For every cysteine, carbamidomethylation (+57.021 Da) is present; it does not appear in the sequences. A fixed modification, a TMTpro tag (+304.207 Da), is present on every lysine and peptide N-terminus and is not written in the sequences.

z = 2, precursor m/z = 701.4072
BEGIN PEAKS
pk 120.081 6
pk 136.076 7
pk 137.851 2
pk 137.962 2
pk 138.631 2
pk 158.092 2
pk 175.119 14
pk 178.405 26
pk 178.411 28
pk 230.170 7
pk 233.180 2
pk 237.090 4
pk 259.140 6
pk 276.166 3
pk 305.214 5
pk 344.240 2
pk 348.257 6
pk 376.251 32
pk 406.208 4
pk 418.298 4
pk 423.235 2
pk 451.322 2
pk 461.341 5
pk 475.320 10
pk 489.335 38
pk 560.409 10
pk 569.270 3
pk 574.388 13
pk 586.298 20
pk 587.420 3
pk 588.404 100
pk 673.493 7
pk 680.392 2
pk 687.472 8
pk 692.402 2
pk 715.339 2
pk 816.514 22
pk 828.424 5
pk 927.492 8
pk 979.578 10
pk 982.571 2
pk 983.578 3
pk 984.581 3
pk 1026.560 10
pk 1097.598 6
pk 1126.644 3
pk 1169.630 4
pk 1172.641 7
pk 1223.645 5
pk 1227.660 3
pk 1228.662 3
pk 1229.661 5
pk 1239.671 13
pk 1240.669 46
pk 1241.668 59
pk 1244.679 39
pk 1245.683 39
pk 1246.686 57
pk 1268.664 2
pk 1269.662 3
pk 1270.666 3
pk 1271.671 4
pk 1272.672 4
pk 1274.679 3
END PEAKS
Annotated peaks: y1 +R (175.119) | y2 +T (276.166) | y3 +F (423.235) | y4 +Y (586.298) | y5 +E (715.339) | y6 +L (828.424) | y7 +V (927.492) | y8 +V (1026.560) | b1 +A (376.251) | b2 +V (475.320) | b3 +V (574.388) | b4 +L (687.472) | b5 +E (816.514) | b6 +Y (979.578) | b7 +F (1126.644) | y1-NH3 (158.092) | y2-NH3 (259.140) | y3-NH3 (406.208) | y4-NH3 (569.270) | a1 (348.257) | p-H2O(2+) (692.402) | imm. F (120.081) | imm. Y (136.076) | cleaved tag (305.214)
Match: AVVLEYFTR
Match confidence: confident, 99%
Molecular formula: C60[13C]7H105N13[15N]2O17
Calculated mass: 1400.7988 Da
Matched intensity: 27%
Cleavages seen: 8 of 8
Taxon: Homo sapiens
Measured neutral mass: 1400.800 Da
Order not fixed by the main ion series: none

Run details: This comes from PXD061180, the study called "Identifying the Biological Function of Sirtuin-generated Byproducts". The sample was obtained from Homo sapiens. Recorded for this sample: strain: HCT116; material: cell lysate; extract: soluble fraction after 48-58 °C heat gradient; multiplexed treatments: water control, O-acetyl-ADP-ribose, ADP-ribose, nicotinamide, NAD, AMP (1 mM each). Proteins were proteolysed with trypsin. Acquisition details: instrument Orbitrap Fusion Lumos, fragmentation HCD.